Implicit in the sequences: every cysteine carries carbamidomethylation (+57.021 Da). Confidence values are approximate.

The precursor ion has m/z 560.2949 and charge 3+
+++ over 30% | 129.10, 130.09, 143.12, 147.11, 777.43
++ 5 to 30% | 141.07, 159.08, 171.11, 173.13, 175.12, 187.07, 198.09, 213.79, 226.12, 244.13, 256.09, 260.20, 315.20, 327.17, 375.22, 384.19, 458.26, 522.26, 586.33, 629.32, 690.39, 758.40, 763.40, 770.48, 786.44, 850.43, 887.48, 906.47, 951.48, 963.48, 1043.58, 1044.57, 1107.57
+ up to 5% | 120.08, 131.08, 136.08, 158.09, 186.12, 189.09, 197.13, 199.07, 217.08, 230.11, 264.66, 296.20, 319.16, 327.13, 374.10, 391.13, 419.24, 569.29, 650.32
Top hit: VAGTDKGVTSLQM(ox)DIK
How sure: 0.99
Theoretical neutral mass: 1677.8607 Da
Precursor mass error: +1.3 ppm
Cleavages seen: 11 of 15
Observed mass: 1677.863 Da
Annotated peaks: y1-18 at 129.10, a2 at 143.12, y1 at 147.11, y1-17 at 130.09, y2 at 260.20, b2 at 171.11, y8-64 at 887.48, y8 at 951.48, y4-64 at 458.26, y4 at 522.26, y6 at 763.40, b7 at 629.32, y10 at 1107.57, y7 at 850.43, y3 at 375.22, y7-64 at 786.44, y5 at 650.32, int. QM(ox)D at 391.13, int. AGT at 230.11

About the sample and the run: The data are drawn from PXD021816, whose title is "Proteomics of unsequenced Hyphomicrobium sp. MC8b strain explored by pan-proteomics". Source organism: Hyphomicrobium sp. MC8b. Recorded for this sample: strain: MC8b; material: cells; medium: mineral minimal medium; time: exponential phase; genome: PRJEB40967. Protease: trypsin. The peptides were measured on Q Exactive HF.